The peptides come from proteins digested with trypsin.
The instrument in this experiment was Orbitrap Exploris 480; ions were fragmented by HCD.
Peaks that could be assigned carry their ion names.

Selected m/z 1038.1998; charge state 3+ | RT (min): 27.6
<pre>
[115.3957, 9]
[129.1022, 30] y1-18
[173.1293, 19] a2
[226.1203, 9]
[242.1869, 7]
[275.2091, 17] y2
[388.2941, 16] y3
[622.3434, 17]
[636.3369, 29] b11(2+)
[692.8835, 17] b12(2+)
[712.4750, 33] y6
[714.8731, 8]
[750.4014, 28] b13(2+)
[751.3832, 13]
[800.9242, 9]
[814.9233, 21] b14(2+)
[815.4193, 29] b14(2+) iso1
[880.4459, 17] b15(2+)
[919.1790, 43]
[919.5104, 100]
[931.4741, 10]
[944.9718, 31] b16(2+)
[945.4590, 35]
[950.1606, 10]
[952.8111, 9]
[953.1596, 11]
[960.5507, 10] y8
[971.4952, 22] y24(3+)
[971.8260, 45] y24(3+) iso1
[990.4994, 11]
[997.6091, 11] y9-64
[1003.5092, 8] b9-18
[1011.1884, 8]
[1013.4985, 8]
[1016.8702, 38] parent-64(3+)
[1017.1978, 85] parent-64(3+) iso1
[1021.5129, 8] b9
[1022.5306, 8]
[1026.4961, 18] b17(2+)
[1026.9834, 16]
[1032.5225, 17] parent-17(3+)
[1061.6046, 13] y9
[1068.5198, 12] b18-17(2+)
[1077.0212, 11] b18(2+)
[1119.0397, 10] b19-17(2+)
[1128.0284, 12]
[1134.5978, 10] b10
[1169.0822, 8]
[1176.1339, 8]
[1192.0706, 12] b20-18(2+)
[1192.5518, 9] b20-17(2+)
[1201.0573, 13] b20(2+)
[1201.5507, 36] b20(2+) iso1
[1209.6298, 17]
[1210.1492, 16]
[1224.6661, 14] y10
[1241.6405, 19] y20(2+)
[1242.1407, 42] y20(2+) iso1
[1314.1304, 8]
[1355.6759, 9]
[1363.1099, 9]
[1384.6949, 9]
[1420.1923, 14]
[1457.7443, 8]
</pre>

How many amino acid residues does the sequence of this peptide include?
Its length is 26 residues.

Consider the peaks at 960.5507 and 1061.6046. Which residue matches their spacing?
For a gap of 101.0539, the match is threonine (T), with residue mass 101.0477.

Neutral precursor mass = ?
The value is 3111.578 Da, the product of (m/z − 1.00728) and 3.

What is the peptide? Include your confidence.
SLGPFEPHRLHLDEMEYTTM[+15.9949]PQVLKK (prob. 0.99)